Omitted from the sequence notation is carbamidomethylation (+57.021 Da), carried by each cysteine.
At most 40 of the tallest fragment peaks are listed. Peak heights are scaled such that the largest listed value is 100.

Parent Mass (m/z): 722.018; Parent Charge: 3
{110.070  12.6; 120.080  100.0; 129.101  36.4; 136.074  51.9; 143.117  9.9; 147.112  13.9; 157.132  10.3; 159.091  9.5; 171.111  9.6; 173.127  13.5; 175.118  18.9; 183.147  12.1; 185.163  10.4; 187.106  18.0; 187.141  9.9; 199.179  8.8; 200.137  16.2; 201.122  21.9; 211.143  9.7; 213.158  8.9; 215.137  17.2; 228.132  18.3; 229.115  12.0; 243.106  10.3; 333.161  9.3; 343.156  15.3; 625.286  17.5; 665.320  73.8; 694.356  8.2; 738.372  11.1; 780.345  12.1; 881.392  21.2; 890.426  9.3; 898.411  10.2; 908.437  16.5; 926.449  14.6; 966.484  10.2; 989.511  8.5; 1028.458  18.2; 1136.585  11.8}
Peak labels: 175.118 y1, 665.320 y5, 333.161 y5²⁺, 780.345 y6, 881.392 y7, 1028.458 y8, 625.286 b6, 738.372 b7, 926.449 b9, 1136.585 b11, 908.437 b9-H2O, 183.147 int(PL-CO), 187.141 int(IT-CO), 211.143 int(PL), 215.137 int(IT), 110.070 immonium H, 120.080 immonium F, 136.074 immonium Y
Interpretation: STADHIITSPLFTDPTYER (90%)
PTMs: none | Calculated mass: 2163.0484 Da | Bond coverage: 8 of 18 | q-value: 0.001 | Precursor neutral mass: 2163.032 Da | Stretches of unproven order: S1-I6, T8-S9, P10-L11, P15-E18

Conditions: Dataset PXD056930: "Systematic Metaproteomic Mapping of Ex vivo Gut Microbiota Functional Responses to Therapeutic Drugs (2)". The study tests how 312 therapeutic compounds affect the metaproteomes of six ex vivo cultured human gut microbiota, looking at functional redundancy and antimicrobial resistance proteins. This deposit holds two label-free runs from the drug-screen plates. Conditions of this sample: organism: human gut metagenome; material: feces (ex vivo cultured gut microbiota). Digestion protease: trypsin. Spectra were recorded on Orbitrap Exploris 480 using HCD fragmentation.